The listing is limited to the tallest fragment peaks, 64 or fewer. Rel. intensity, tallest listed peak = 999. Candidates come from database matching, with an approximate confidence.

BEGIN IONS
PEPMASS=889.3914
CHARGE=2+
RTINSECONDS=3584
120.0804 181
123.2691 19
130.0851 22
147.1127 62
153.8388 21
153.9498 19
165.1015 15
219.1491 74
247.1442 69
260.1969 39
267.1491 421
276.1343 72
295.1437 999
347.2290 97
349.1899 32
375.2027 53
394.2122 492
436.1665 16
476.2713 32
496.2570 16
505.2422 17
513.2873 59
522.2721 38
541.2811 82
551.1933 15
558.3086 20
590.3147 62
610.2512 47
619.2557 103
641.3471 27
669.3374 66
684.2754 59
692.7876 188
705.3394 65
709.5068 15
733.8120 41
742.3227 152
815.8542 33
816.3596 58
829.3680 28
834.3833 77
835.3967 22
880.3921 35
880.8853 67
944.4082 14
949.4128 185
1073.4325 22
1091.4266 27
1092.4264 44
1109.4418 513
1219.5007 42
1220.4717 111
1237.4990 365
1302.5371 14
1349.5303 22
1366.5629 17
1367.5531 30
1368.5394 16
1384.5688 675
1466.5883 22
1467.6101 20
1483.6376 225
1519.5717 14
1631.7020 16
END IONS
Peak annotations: 147.1127 y1 +K; 260.1969 y2 +L; 347.2290 y3 +S; 476.2713 y4 +E; 590.3147 y5 +N; 705.3394 y6 +D; 834.3833 y7 +E; 949.4128 y8 +D; 1109.4418 y9 +C(cam); 1237.4990 y10 +Q; 619.2557 y10(2+); 1384.5688 y11 +F; 692.7876 y11(2+); 1483.6376 y12 +V; 742.3227 y12(2+); 815.8542 y13(2+) +F; 295.1437 b2 +FF; 394.2122 b3 +V; 541.2811 b4 +F; 669.3374 b5 +Q; 829.3680 b6 +C(cam); 1073.4325 b8 +DE; 130.0851 y1-NH3; 1091.4266 y9-H2O; 1220.4717 y10-NH3; 610.2512 y10-H2O(2+); 1366.5629 y11-H2O; 1367.5531 y11-NH3; 684.2754 y11-NH3(2+); 733.8120 y12-NH3(2+); 267.1491 a2; 513.2873 a4; 641.3471 a5; 880.3921 precursor-H2O(2+); 880.8853 precursor-NH3(2+); 219.1491 int. FV-CO; 247.1442 int. FV; 276.1343 int. FQ; 375.2027 int. VFQ; 436.1665 int. FQC(cam); 522.2721 int. FVFQ; 551.1933 int. FQC(cam)D; 120.0804 imm. F; 816.3596 y13(2+) isotope
Best match: FFVFQC(cam)DEDNESLK (confidence 0.99)
Chemical formula: C79H112N18O27S | Monoisotopic mass: 1776.7665 Da | Mass error: +1.0 ppm | Share of listed intensity explained: 94% | Bonds covered: 13 of 13 | Protein match: Elongator complex protein 1 (elp1, O59704) | Residues: 494-507 | Residues the ladder does not order: none

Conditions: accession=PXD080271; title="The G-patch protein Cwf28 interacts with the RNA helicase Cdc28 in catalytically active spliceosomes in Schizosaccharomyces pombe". Taxonomy: Schizosaccharomyces pombe. The study asks which proteins associate with the essential fission yeast G-patch protein Cwf28, to place it within the spliceosome. Native Cwf28-containing complexes were isolated by tandem affinity purification from a TAP-tagged strain and identified by LC-MS/MS. Two biological replicates were each measured in technical duplicate, with no control pulldown. Digestion protease: trypsin. Tandem mass spectra were obtained on LTQ Orbitrap Elite by means of HCD fragmentation.